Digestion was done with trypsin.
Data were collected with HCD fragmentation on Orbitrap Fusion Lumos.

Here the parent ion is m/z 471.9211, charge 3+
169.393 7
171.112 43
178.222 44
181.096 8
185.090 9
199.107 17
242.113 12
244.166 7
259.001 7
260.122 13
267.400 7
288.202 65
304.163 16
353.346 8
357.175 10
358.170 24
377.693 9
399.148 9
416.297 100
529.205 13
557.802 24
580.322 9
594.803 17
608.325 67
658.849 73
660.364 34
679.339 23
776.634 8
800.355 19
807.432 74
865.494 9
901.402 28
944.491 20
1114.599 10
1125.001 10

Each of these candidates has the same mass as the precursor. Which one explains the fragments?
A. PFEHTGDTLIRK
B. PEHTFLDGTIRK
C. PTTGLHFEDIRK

Answer: C

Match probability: 99%
Identified fragments: 416.297 = y3, 807.432 = y6, 658.849 = y11++, 608.325 = y10++, 171.112 = a2, 660.364 = y5, 557.802 = y9++, 944.491 = y7, 199.107 = b2, 304.163 = b6++, 529.205 = int. HFED, 260.122 = int. TTG, 242.113 = int. TTG-H2O, 357.175 = b4, 1114.599 = y9, 377.693 = b7++, 181.096 = b2-H2O